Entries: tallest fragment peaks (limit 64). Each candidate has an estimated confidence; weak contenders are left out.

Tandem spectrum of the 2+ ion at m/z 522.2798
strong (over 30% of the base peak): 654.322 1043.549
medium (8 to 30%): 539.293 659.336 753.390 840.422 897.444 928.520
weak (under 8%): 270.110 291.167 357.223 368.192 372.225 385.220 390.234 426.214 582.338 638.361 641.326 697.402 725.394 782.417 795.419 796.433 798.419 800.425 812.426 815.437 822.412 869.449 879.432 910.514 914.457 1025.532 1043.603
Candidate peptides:
1. DLRPGDVSGK 0.99
Modifications: none | Bond coverage: 8 of 9 | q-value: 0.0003 | Species: Mus musculus | Specificity: one end was not made by the enzyme | Residues the ladder does not order: P4-G5
Fragment annotation: 291.167 -> y_3 | 390.234 -> y_4 | 659.336 -> y_7 | 815.437 -> y_8 | 928.520 -> y_9 | 385.220 -> b_3 | 539.293 -> b_5 | 654.322 -> b_6 | 753.390 -> b_7 | 840.422 -> b_8 | 897.444 -> b_9 | 372.225 -> y_4-H2O | 641.326 -> y_7-H2O | 798.419 -> y_8-NH3 | 910.514 -> y_9-H2O | 368.192 -> b_3-NH3 | 822.412 -> b_8-H2O | 879.432 -> b_9-H2O | 357.223 -> a_3 | 725.394 -> a_7 | 812.426 -> a_8 | 869.449 -> a_9 | 1043.549 -> precursor | 270.110 -> int PGD

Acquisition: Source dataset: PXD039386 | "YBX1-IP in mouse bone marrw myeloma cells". Sample source (organism): Mus musculus. Sample conditions: material: bone marrow myeloma cells; treatment: immunoprecipitation with anti-YBX1 antibody; extract: YBX1 immunoprecipitate, in-gel trypsin digest. Protein digestion was performed with trypsin. Acquisition details: instrument Q Exactive HF, fragmentation CID.